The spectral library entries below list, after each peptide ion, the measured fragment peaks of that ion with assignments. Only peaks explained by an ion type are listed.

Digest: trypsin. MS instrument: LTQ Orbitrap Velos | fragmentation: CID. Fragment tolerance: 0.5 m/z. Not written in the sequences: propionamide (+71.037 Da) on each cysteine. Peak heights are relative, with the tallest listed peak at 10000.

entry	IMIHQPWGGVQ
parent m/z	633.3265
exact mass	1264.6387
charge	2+
m/z & Relative intensity & label \\
1120.58 & 1838 & b10 M+1 \\
1119.55 & 10000 & b10 \\
1021.51 & 1500 & y9 \\
1020.51 & 1489 & b9 \\
963.51 & 1907 & b8 \\
908.45 & 1231 & y8 \\
907.53 & 522 & b7 M+1 \\
906.48 & 3733 & b7 \\
771.42 & 1002 & y7 \\
720.47 & 404 & b6 \\
643.30 & 2382 & y6 \\
624.11 & 5059 & precursor-H2O²⁺ \\
623.24 & 4185 & b5 \\
576.95 & 790 & y10²⁺ \\
547.00 & 503 & y5 M+1 \\
546.12 & 3967 & y5 \\
495.29 & 961 & b4 \\
360.25 & 1225 & y4 \\
246.13 & 451 & y2 \\
Est. probability: 0.99

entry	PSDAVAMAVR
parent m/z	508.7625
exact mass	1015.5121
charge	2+
m/z & Relative intensity & label \\
920.51 & 706 & y9 M+1 \\
919.51 & 2209 & y9 \\
901.51 & 280 & y9-H2O \\
842.44 & 401 & b9 \\
833.46 & 1349 & y8 M+1 \\
832.45 & 3767 & y8 \\
743.37 & 446 & b8 \\
718.49 & 695 & y7 M+1 \\
717.41 & 2039 & y7 \\
672.35 & 484 & b7 \\
647.40 & 1116 & y6 M+1 \\
646.38 & 4417 & y6 \\
548.30 & 1826 & y5 M+1 \\
547.31 & 10000 & y5 \\
542.31 & 280 & b6 M+1 \\
541.30 & 936 & b6 \\
523.24 & 255 & b6-H2O \\
499.64 & 3040 & precursor-H2O²⁺ \\
477.32 & 573 & y4 M+1 \\
476.26 & 2773 & y4 \\
471.30 & 570 & b5 M+1 \\
470.23 & 3821 & b5 \\
452.23 & 711 & b5-H2O \\
442.28 & 1296 & a5 \\
372.15 & 351 & b4 M+1 \\
371.14 & 2788 & b4 \\
345.21 & 1168 & y3 \\
343.18 & 508 & a4 \\
300.11 & 2238 & b3 \\
282.13 & 688 & b3-H2O \\
274.20 & 392 & y2 \\
185.03 & 705 & b2 \\
175.09 & 371 & y1 \\
Est. probability: 0.99